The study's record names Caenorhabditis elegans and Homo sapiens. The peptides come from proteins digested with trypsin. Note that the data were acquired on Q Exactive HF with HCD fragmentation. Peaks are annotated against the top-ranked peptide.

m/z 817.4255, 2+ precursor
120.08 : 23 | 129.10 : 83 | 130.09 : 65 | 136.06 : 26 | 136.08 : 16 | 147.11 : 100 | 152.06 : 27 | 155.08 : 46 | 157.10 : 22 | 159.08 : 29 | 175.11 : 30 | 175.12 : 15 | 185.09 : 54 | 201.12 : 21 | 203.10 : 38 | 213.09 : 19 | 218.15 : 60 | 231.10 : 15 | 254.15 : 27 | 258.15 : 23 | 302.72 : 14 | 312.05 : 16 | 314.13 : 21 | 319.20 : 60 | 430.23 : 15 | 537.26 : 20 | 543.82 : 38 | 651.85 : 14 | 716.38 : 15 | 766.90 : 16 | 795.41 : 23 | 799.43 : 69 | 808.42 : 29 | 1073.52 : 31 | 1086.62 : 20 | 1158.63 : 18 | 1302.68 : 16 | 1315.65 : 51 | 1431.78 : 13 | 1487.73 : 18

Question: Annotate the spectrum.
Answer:
| m/z | ion |
|---|---|
| 147.11 | y1 |
| 129.10 | y1-H2O |
| 799.43 | y7-H2O |
| 130.09 | y1-NH3 |
| 319.20 | y3 |
| 218.15 | y2 |
| 185.09 | b2-H2O |
| 1315.65 | b11 |
| 203.10 | b2 |
| 543.82 | y9++ |
| 1073.52 | b9 |
| 175.11 | a2 |
| 808.42 | p-H2O++ |
| 201.12 | y2-NH3 |
| 314.13 | b3-H2O |
| 1086.62 | y9 |
| 537.26 | b9++ |
| 213.09 | internal-TE-H2O |
| 1487.73 | b13 |
| 1302.68 | y11 |
| 766.90 | y13++ |
| 430.23 | y4-H2O |
| 716.38 | y12++ |
| 231.10 | internal-TE |
| 651.85 | y11++ |

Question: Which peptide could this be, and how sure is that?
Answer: TTETDLRQQLETAK - 0.99

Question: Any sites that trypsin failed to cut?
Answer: Count: 1. Location: after R7.